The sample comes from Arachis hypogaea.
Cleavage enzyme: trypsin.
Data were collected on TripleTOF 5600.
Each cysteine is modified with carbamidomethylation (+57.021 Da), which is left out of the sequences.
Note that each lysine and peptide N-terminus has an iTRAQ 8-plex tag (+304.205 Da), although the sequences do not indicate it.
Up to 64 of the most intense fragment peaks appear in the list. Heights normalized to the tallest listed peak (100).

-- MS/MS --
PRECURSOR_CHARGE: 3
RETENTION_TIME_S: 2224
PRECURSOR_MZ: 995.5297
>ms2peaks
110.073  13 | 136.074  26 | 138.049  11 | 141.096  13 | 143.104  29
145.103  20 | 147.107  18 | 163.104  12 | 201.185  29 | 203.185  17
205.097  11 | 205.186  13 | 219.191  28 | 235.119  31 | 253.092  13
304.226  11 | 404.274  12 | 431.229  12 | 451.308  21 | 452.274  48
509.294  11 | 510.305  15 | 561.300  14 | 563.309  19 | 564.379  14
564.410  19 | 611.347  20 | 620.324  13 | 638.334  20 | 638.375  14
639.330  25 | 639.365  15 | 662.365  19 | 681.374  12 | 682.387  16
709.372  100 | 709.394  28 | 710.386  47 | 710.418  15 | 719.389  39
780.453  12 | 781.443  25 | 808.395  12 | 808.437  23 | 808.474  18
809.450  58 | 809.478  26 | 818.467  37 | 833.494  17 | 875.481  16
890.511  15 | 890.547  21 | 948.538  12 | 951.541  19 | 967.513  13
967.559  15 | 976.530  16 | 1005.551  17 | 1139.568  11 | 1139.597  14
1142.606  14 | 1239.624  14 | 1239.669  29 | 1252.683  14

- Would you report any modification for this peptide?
  No modifications to list.

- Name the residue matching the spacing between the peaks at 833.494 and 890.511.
  Measured gap 57.017 versus residue mass 57.021: a match to glycine (G).

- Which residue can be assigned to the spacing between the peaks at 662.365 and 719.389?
  The gap is 57.024, which matches glycine (G), residue mass 57.021.

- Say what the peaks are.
  y2 +LK at 564.41 | y5 +PGD at 833.49 | y6 +G at 890.51 | y7 +D at 1005.55 | y8 +H at 1142.61 | y9 +P at 1239.67 | y9 2+ at 620.32 | b4 at 563.31 | b5 +V at 662.37 | b6 +G at 719.39 | b7 +V at 818.47 | b8 +G at 875.48 | b9 +T at 976.53 | b10 +Y at 1139.60 | b11 +L at 1252.68 | a9 at 948.54 | imm H at 110.07 | imm Y at 136.07

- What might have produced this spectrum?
  SGGGVGVGTYLSGFAMPHDGPGDLK
Match probability: 0.99
Could also be: none

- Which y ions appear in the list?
  y2, y5, y6, y7, y8 and y9.

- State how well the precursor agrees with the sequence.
  The theoretical value, m/z 995.5180, yields a relative error of +11.7 ppm.

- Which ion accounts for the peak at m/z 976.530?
  The peak at m/z 976.530 is b9: the first 9 residues (SGGGVGVGT), charge 1+.